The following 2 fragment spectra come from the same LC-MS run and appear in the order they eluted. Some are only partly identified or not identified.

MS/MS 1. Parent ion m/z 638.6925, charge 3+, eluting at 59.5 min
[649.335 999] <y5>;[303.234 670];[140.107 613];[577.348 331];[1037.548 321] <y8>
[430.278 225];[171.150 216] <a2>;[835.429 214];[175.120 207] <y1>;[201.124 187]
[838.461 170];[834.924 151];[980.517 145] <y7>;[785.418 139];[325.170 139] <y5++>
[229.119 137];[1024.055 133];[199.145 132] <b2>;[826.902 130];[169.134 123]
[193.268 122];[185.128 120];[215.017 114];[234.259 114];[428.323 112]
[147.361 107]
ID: VVVEPVGPVGFK[Propionyl]PETFR at M+1 (toss-up)

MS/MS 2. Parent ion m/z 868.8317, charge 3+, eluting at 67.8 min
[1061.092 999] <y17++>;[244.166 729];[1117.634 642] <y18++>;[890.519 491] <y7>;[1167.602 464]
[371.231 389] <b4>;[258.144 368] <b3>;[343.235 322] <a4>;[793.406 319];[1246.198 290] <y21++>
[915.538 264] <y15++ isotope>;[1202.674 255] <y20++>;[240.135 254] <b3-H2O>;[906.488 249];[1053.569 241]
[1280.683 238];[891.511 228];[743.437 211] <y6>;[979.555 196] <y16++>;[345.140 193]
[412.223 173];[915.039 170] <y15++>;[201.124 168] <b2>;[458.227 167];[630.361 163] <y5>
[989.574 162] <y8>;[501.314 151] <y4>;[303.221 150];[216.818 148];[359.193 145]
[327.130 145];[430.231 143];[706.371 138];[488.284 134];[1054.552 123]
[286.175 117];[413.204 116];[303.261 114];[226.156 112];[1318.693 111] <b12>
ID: ISGLIYEETRGVLK[Propionyl]VFLENVIR (very likely)

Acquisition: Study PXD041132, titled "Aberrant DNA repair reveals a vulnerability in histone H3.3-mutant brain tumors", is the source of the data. The sample material stems from Homo sapiens. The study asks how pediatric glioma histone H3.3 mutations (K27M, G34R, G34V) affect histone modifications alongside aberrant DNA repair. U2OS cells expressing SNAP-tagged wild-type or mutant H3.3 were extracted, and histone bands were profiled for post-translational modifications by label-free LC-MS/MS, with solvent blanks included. Conditions of this sample: run type: blank. Peptides were produced with trypsin as the protease. Instrument: Q Exactive HF; fragmentation: HCD.